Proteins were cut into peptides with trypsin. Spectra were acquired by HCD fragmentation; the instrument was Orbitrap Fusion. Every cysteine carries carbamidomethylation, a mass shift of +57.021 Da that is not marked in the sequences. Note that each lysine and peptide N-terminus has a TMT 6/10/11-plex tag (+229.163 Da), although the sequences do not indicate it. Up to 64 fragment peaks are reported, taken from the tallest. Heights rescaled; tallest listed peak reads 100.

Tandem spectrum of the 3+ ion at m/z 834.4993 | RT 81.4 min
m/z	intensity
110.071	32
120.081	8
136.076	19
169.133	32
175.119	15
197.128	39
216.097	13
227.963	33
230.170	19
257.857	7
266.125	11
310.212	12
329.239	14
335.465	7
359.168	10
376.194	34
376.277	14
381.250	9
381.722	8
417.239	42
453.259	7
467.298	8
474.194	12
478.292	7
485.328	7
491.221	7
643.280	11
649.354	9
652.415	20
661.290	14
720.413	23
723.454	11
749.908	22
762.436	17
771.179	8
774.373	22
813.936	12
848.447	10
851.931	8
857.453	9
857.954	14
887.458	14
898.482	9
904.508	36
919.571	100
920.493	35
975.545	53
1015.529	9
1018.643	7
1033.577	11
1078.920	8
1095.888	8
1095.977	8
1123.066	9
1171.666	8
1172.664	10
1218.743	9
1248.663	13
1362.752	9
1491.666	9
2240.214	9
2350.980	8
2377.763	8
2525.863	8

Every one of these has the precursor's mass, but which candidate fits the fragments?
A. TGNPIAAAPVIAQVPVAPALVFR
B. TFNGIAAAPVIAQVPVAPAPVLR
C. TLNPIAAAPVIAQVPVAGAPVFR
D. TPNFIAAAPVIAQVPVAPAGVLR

It's B: TFNGIAAAPVIAQVPVAPAPVLR.

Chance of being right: 99%
Interpreted peaks:
immonium F	120.081
y1	175.119
whole tag	230.170
int. PVI	310.212
int. APVI	381.250
y4-NH3	467.298
b2	478.292
b4	649.354
y6	652.415
y7	723.454
b5	762.436
b7	904.508
y9	919.571
b8	975.545
y10	1018.643
b10	1171.666
b10 13C	1172.664